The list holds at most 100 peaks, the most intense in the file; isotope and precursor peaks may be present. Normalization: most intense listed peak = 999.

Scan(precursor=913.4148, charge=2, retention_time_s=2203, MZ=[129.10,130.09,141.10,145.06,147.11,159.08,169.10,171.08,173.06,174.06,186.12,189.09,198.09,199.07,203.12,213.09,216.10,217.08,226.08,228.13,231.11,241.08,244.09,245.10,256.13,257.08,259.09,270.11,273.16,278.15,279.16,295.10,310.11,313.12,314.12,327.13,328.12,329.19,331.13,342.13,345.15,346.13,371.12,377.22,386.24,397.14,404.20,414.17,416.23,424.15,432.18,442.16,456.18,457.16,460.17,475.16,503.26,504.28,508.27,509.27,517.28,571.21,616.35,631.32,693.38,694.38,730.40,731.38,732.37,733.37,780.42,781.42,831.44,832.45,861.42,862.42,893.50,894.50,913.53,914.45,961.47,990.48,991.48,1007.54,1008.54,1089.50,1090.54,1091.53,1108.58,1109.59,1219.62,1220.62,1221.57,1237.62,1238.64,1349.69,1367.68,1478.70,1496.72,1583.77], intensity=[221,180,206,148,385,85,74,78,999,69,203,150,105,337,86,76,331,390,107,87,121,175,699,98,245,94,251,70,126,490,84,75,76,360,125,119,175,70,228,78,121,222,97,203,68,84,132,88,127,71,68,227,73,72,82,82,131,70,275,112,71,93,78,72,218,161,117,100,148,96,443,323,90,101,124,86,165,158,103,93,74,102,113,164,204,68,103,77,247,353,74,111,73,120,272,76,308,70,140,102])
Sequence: DGASEEETNLSK(cam)MVMK
Confidence in the match: 90%
Also possible: -
Calculated mass: 1824.8234 Da
Explained intensity: 63%
Bonds covered: 14 of 15
Protein: Carboxylesterase 1D (Ces1d, Q8VCT4)
Observed mass: 1824.815 Da
Order not shown by the fragments: D1-G2
Matched peaks: b(2) at 173.06, b(3) at 244.09, y(2) at 278.15, y(6) at 780.42, int(SE) at 217.08, y(1) at 147.11, b(4)-H2O at 313.12, int(SE-H2O) at 199.07, a(3) at 216.10, y(6) iso1 at 781.42, y(4) at 508.27, int(EE) at 259.09, y(9) at 1108.58, b(4) at 331.13, b(5)-H2O at 442.16, int(SEE) at 346.13, y(1)-H2O at 129.10, y(5) at 693.38, y(3) at 377.22, y(1)-NH3 at 130.09, int(EE-H2O) at 241.08, int(SEE-H2O) at 328.12, y(7) at 893.50, y(8) at 1007.54, y(5) iso1 at 694.38, y(7) iso1 at 894.50, int(SE-CO) at 189.09, a(2) at 145.06, int(SK(cam)M) at 404.20, int(SK(cam)MV) at 503.26, int(SK(cam)) at 273.16, y(10) at 1237.62, y(4) iso1 at 509.27, y(10)-NH3 at 1220.62, b(3)-H2O at 226.08, b(3) iso1 at 245.10, b(6)-H2O at 571.21, int(NL) at 228.13, int(AS) at 159.08, y(2) iso1 at 279.16, b(5) at 460.17, y(10)-H2O at 1219.62, int(LSK(cam)M) at 517.28, int(TNL) at 329.19, y(8)++ at 504.28, y(12)-NH3 at 1478.70, b(2) iso1 at 174.06, int(LSK(cam)) at 386.24

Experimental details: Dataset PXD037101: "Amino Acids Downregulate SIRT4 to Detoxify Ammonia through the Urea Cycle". The material is from Mus musculus. Conditions of this sample: material: liver; extract: carbamyl-lysine peptide immunoenrichment. Cleavage enzyme: trypsin. Recorded with HCD fragmentation (instrument: Orbitrap Fusion Lumos).